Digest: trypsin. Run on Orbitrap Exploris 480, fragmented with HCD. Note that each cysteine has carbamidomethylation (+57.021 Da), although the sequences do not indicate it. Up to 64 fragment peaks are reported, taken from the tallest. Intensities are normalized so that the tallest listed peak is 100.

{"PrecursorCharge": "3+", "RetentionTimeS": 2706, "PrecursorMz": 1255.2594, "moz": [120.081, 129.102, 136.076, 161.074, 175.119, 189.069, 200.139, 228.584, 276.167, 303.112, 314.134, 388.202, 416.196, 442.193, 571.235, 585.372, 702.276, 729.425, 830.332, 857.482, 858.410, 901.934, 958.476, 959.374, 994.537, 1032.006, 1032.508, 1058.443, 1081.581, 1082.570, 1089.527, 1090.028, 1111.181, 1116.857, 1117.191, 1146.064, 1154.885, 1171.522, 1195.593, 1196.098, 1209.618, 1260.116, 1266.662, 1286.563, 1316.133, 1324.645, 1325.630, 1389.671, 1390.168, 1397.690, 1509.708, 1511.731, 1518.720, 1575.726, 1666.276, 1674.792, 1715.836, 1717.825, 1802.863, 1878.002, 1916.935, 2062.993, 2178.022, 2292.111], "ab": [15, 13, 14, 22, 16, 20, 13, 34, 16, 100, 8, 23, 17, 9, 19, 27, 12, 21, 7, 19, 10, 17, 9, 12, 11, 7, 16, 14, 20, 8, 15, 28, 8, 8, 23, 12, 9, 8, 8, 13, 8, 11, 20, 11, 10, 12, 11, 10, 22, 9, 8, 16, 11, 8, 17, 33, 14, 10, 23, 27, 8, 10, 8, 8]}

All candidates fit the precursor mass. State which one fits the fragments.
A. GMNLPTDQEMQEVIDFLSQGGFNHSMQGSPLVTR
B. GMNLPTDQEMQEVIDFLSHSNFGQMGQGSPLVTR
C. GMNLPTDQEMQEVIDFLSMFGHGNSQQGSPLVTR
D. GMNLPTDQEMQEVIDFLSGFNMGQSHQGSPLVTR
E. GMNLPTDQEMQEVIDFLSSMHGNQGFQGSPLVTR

Candidate D. b and y ions with a match: 23 for A, 23 for B, 23 for C, 29 for D and 23 for E.

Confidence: very high
Explained peaks: 120.081 F immonium, 161.074 a2, 175.119 y1, 189.069 b2, 276.167 y2, 303.112 b3, 314.134 int(PTD), 388.202 a4, 416.196 b4, 442.193 int(PTDQ), 571.235 int(PTDQE), 585.372 y5, 702.276 int(PTDQEM), 729.425 y7, 857.482 y8, 858.410 y16^2+, 901.934 y17^2+, 958.476 y18^2+, 994.537 y9, 1032.006 y19^2+, 1032.508 y19^2+ isotope, 1081.581 y10, 1089.527 y20^2+, 1090.028 y20^2+ isotope, 1146.064 y21^2+, 1195.593 y22^2+, 1196.098 y22^2+ isotope, 1209.618 y11, 1260.116 y23^2+, 1266.662 y12, 1389.671 y25^2+, 1390.168 y25^2+ isotope, 1397.690 y13, 1509.708 y27-17^2+, 1511.731 y14, 1575.726 y28^2+, 1666.276 y30-17^2+, 1674.792 y30^2+, 1715.836 y16, 1802.863 y17, 2062.993 y19, 2178.022 y20